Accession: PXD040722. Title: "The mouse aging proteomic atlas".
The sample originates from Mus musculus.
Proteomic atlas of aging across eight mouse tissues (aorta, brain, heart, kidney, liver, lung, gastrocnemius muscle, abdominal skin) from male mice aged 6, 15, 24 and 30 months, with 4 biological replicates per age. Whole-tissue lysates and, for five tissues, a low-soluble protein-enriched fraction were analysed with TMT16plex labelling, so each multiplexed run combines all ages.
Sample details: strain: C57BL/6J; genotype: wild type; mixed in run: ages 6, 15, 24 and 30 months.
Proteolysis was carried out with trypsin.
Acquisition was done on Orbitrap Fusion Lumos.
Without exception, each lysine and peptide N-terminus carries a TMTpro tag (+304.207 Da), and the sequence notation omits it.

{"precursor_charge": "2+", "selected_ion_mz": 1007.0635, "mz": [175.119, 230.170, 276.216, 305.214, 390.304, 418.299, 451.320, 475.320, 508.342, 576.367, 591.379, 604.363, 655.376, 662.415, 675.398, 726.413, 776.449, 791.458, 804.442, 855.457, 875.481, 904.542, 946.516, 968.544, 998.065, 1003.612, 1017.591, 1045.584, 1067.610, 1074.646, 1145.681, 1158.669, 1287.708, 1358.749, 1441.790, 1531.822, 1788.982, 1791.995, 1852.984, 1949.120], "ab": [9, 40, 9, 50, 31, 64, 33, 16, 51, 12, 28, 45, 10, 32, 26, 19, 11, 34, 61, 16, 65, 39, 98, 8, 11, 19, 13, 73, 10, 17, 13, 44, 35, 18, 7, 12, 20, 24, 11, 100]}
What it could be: {"IGEAEAAVIEAM[Oxidation]GK": 0.99}
Mods: oxidation on M12
Theoretical neutral mass: 2012.1109 Da
Error: +0.8 ppm
Matched intensity: 83%
Backbone bonds with an ion: 13 of 13
Taxon: Mus musculus
Peaks accounted for: 305.214 cleaved tag, 390.304 a(1)+, 418.299 b(1)+, 451.320 y(1)+, 475.320 b(2)+, 508.342 y(2)+, 576.367 a(3)+, 591.379 y(3)-CH4SO+, 604.363 b(3)+, 655.376 y(3)+, 662.415 y(4)-CH4SO+, 675.398 b(4)+, 726.413 y(4)+, 776.449 a(5)+, 791.458 y(5)-CH4SO+, 804.442 b(5)+, 855.457 y(5)+, 875.481 b(6)+, 904.542 y(6)-CH4SO+, 946.516 b(7)+, 968.544 y(6)+, 998.065 precursor-H2O++, 1003.612 y(7)-CH4SO+, 1017.591 a(8)+, 1045.584 b(8)+, 1067.610 y(7)+, 1074.646 y(8)-CH4SO+, 1145.681 y(9)-CH4SO+, 1158.669 b(9)+, 1287.708 b(10)+, 1358.749 b(11)+, 1441.790 b(12)-CH4SO+, 1531.822 y(13)-CH4SO+